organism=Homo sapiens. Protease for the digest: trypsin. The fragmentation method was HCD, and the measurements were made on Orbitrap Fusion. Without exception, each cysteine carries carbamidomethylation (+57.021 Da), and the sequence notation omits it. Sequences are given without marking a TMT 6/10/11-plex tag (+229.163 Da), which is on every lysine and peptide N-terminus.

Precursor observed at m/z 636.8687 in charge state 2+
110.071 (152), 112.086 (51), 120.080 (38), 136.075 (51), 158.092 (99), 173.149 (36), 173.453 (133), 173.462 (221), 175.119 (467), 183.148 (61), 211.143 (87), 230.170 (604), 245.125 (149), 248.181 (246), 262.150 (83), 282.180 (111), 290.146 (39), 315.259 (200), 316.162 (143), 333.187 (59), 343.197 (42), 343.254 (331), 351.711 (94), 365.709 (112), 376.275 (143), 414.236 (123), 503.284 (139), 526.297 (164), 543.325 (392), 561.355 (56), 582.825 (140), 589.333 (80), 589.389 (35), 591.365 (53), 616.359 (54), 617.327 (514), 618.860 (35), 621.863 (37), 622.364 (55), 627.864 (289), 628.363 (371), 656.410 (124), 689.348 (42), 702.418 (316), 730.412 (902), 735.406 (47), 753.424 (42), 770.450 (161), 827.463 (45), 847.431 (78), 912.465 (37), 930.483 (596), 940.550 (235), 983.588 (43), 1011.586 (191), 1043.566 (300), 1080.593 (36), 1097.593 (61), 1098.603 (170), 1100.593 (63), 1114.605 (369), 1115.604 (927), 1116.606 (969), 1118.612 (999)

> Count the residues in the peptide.
Residues: 9.

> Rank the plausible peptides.
LCNIPLASR, probability 0.99

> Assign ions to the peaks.
ion	m/z
imm(R-NH3)	112.086
y1-NH3	158.092
y1	175.119
int IP-CO	183.148
int IP	211.143
tag ion	230.170
y2-NH3	245.125
y2	262.150
int PLA	282.180
a1	315.259
y3-NH3	316.162
y3	333.187
b1	343.254
b2	503.284
y5-NH3	526.297
y5	543.325
a3	589.333
b3	617.327
parent-H2O++	627.864
parent-H2O++ 13C	628.363
y6	656.410
a4	702.418
b4	730.412
y7-NH3	753.424
y7	770.450
b5	827.463
y8-H2O	912.465
y8	930.483
b6	940.550
a7	983.588
b7	1011.586

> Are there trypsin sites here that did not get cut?
Missed sites: 0.

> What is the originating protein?
Zinc finger protein-like 1 (ZFPL1, O95159), residues 55 to 63.